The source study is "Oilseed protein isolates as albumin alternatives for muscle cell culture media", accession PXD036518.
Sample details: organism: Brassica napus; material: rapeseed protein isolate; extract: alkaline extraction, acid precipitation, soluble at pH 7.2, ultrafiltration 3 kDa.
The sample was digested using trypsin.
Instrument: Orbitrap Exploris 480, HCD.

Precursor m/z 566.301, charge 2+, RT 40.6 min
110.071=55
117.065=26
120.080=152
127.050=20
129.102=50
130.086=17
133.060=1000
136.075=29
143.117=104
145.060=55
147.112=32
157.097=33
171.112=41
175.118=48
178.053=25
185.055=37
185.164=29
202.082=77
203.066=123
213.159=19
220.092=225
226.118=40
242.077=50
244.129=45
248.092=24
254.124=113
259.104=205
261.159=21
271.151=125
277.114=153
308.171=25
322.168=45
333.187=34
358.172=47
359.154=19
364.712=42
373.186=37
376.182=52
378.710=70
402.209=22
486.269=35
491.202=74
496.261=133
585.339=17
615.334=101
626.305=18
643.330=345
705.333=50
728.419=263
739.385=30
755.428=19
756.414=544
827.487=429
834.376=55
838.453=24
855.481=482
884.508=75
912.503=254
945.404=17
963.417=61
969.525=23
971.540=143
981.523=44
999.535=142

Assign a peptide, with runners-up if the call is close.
{"NRPQFLVGSN": "99%"}

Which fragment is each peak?
internal GS-CO 117.07, imm F 120.08, internal GS-H2O 127.05, internal VG-CO 129.10, y1 133.06, internal GS 145.06, internal VG 157.10, internal LV-CO 185.16, y2-H2O 202.08, y2-NH3 203.07, internal LV 213.16, y2 220.09, internal PQ 226.12, internal VGS 244.13, b2-NH3 254.12, y3-H2O 259.10, internal FL 261.16, b2 271.15, y3 277.11, b5^2+ 322.17, y4-H2O 358.17, y4-NH3 359.15, internal PQF 373.19, y4 376.18, b6^2+ 378.71, internal PQFL 486.27, b4 496.26, internal PQFLV 585.34, a5 615.33, b5-NH3 626.31, b5 643.33, a6 728.42, b6-NH3 739.39, b6 756.41, a7 827.49, b7-NH3 838.45, b7 855.48, a8 884.51, b8 912.50, a9 971.54, b9-H2O 981.52, b9 999.54

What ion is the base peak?
At m/z 133.060: y1, corresponding to the last residue (N), charge 1+.

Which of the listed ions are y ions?
y1, y2, y3 and y4.

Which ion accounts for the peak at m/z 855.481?
For m/z 855.481, the assignment is b7: the first 7 residues (NRPQFLV), charge 1+.